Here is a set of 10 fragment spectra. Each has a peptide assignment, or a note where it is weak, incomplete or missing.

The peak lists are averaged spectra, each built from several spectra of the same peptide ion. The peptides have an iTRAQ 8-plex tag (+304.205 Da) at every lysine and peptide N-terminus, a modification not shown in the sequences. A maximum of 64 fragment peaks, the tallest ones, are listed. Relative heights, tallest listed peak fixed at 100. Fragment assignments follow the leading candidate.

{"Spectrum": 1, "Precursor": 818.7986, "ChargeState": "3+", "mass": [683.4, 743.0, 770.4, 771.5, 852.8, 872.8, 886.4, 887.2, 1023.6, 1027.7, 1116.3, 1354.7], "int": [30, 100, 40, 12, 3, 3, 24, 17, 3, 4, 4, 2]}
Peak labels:
ion	m/z
y_6+	683.4
y_7+	770.4
y_13+	1354.7
b_8++	743.0
b_11++	886.4
b_14++	1027.7
y_10-H2O+	1023.6
a_2+	872.8
y_7+ isotope	771.5
Top hit: YKEAAELAAESPQGILR
Conf.: probable, 90%
Next best: none
Molecular formula: C95[13C]14H180N28[15N]2O33

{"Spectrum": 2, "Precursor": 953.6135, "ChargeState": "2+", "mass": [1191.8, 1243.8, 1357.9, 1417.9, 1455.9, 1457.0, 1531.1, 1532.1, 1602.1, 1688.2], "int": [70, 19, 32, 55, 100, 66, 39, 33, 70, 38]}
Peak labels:
ion	m/z
y_8+	1191.8
y_10+	1417.9
y_11+	1531.1
b_9+	1243.8
b_11+	1455.9
b_11+ isotope	1457.0
y_11+ isotope	1532.1
Top hit: AIIISVIDNLVK
Conf.: probable, 90%
Next best: none
Molecular formula: C74[13C]14H156N20[15N]2O23; Protein's organism: Arabidopsis thaliana

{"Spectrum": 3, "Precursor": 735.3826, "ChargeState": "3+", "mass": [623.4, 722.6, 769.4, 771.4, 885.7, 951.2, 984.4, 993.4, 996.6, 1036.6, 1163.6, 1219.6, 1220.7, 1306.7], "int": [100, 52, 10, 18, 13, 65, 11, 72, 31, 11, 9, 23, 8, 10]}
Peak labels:
ion	m/z
y_3+	623.4
b_8+	1219.6
b_9+	1306.7
b_8+ isotope	1220.7
Top hit: DPYPEEIASQFGDK
Conf.: possible, 60%
Next best: none

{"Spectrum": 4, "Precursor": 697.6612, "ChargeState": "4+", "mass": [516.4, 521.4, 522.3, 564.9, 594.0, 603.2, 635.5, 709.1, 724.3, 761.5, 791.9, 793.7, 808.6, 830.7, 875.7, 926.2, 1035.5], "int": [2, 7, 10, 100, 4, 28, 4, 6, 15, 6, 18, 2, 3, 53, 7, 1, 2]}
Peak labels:
ion	m/z
y_6++	516.4
y_7++	564.9
y_11++	791.9
y_18+++	761.5
b_8+	1035.5
b_12++	724.3
b_14++	830.7
y_11-H2O+++	522.3
b_4+ or b_10++	603.2
Top hit: GGSPGDLFAVIEVIPDPVLKR
Conf.: probable, 90%
Next best: none
Molecular formula: C114[13C]14H211N31[15N]2O35

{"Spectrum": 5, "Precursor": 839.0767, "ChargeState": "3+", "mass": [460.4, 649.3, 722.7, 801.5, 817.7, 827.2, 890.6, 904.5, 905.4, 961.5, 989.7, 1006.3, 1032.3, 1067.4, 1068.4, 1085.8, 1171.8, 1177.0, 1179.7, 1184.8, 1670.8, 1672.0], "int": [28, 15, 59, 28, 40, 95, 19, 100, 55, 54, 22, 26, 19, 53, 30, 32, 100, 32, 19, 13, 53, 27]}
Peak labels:
ion	m/z
y_4+	460.4
b_7+	1067.4
b_12+	1670.8
b_12-H2O++	827.2
b_6+ or b_13++	904.5
b_7+ isotope	1068.4
Top hit: NLGDEAYNNFLDHTFLGDR
Conf.: possible, 60%
Next best: none

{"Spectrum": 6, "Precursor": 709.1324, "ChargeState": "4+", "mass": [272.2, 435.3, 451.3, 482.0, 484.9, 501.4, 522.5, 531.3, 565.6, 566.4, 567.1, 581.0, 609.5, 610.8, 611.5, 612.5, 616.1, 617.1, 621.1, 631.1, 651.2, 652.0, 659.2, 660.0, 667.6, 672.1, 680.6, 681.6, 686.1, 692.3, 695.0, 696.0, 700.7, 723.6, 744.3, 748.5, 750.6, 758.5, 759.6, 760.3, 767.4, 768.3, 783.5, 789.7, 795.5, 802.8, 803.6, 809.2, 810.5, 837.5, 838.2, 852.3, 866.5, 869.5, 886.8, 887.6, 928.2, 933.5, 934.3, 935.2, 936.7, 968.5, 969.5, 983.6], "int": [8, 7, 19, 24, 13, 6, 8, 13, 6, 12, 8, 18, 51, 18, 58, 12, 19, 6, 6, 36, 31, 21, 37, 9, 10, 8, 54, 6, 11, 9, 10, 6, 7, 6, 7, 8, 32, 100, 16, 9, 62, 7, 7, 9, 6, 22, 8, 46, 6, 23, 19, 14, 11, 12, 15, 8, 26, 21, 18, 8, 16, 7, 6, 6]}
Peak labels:
ion	m/z
y_1+	451.3
y_2+	522.5
y_3+	651.2
y_6++	482.0
y_7++	531.3
y_8++	581.0
y_9++	609.5
y_10++	659.2
y_11++	723.6
y_12++	767.4
y_13++	802.8
y_14++	852.3
y_15++	933.5
b_5+	869.5
b_6+	968.5
b_10++	695.0
b_12++	809.2
b_13++	837.5
b_15++	936.7
y_4-H2O+	748.5
b_11-H2O++	750.6
Top hit: TSDNFVYVASEVGVVPVDEAK
Conf.: confident, 99%
Next best: none
Molecular formula: C113[13C]14H201N29[15N]2O41; Protein's organism: Arabidopsis thaliana

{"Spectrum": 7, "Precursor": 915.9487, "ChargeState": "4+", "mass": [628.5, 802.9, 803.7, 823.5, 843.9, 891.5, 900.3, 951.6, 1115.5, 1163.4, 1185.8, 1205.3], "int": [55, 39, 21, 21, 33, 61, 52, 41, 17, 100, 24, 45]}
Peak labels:
ion	m/z
y_8+	951.6
y_22+++	802.9
b_9++	628.5
b_6-H2O+	891.5
Top hit: GM(+15.99)VDSVFQAPM(+15.99)GTGTHHAVLSSYEYVSQGLR
Conf.: possible, 60%
Next best: none

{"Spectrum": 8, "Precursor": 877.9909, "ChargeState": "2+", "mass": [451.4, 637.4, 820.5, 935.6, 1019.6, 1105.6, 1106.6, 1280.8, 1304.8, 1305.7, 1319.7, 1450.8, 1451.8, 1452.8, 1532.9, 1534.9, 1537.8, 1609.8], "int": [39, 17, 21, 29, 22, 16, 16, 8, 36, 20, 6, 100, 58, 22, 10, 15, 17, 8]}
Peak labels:
ion	m/z
y_1+	451.4
y_3+	637.4
y_10+	1280.8
b_8+	1019.6
b_11+	1304.8
y_11-H2O+	1319.7
b_11+ isotope	1305.7
Top hit: IGGASEAEVGEK
Conf.: probable, 90%
Next best: none
Molecular formula: C61[13C]14H127N19[15N]2O26; Protein's organism: Arabidopsis thaliana

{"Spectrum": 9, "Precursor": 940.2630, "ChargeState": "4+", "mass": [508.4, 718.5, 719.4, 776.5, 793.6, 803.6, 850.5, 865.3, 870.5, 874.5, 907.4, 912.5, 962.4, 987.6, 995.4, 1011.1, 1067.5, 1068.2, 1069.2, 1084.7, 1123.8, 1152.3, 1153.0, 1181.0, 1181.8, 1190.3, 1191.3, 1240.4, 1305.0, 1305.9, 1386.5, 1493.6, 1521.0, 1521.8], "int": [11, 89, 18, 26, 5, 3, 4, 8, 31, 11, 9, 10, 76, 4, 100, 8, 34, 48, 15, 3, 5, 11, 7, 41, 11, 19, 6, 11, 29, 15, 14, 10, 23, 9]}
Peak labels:
ion	m/z
y_2+	508.4
y_4+	718.5
y_6+	874.5
y_7+	987.6
b_13++	850.5
b_14++	907.4
b_16++	1011.1
b_20++	1240.4
b_21++	1305.0
b_22++	1386.5
b_25++	1521.0
b_7+ or b_17++	1067.5
b_19-H2O++ or b_19-NH3++	1181.0
y_4+ isotope	719.4
Top hit: NEYLAGDFVSLADLAHLPFTEYLVGPIGK
Conf.: probable, 90%
Next best: none
Molecular formula: C162[13C]14H269N39[15N]2O49; Protein's organism: Arabidopsis thaliana

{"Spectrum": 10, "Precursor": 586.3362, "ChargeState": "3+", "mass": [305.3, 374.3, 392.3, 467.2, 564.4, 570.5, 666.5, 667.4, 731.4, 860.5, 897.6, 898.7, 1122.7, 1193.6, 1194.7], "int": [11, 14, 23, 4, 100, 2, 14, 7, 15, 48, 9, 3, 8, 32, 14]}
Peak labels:
ion	m/z
y_2+	564.4
y_5+	897.6
y_7++	570.5
b_1+	392.3
b_4++	374.3
b_5+	860.5
b_8+	1193.6
y_5+ isotope	898.7
b_8+ isotope	1194.7
Top hit: SPEEIFDALK
Conf.: probable, 90%
Next best: TPEEVFDALK [unlikely, 5%]
Molecular formula: C66[13C]14H129N17[15N]2O24

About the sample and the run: This sample is of Arabidopsis thaliana origin. Fragmentation | CID. Low-resolution MS/MS; allow 0.5 m/z on fragment masses.